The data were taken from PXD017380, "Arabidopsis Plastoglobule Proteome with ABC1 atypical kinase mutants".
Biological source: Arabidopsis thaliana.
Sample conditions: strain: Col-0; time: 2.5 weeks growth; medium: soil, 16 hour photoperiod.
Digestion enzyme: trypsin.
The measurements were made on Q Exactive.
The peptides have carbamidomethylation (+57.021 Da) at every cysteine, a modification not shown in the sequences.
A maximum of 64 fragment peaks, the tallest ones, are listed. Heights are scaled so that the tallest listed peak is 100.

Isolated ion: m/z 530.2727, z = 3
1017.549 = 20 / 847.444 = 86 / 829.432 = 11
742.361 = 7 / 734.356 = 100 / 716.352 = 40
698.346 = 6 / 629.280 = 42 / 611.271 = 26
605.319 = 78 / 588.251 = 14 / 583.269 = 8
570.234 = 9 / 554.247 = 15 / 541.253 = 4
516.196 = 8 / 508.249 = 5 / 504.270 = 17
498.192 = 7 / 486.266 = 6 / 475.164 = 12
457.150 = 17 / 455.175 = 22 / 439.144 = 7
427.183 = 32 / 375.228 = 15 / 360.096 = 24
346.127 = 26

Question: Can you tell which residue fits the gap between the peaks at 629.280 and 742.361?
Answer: The spacing of 113.081 matches leucine or isoleucine (L/I), whose residue mass is 113.084.

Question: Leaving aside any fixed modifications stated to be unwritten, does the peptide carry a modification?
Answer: The answer is no.

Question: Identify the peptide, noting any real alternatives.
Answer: EDDIVGILETEDIK (99%)

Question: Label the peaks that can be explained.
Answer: y3+ +DIK at 375.228, y4+ +E at 504.270, y5+ +T at 605.319, y6+ +E at 734.356, y7+ +L at 847.444, y9+ +GI at 1017.549, b6+ at 629.280, b7+ +I at 742.361, y6-H2O+ at 716.352, y7-H2O+ at 829.432, b4-H2O+ at 455.175, b5-H2O+ at 554.247, b6-H2O+ at 611.271, int TED at 346.127

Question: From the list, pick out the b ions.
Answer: b6 and b7.

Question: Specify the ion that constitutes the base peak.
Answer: The annotation at m/z 734.356 is y6+, which stands for the last 6 residues (ETEDIK), charge 1+.